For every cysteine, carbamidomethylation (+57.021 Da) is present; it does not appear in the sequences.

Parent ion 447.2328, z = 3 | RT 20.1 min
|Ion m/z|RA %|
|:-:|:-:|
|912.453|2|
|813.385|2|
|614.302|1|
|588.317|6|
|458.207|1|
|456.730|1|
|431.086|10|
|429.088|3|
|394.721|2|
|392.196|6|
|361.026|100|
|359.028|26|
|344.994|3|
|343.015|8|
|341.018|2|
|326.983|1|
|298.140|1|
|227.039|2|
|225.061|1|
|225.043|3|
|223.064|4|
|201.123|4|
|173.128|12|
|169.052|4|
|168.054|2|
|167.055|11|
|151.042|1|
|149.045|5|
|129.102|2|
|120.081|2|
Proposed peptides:
- LNTVVDDHK(+114.04)GK (30%)
- LNTVVDDHKGK(+114.04) (10%)
Neutral mass: 1338.677 Da
Peaks accounted for for the first candidate:
| m/z | ion |
|---|---|
| 129.102 | y1-H2O |
| 456.730 | y7²⁺ |
| 813.385 | y6 |
| 912.453 | y7 |

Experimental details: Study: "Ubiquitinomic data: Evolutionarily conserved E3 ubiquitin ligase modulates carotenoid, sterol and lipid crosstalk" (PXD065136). Derived from Phaffia rhodozyma. enzyme=trypsin. The fragmentation method was HCD, and the measurements were made on Q Exactive HF-X.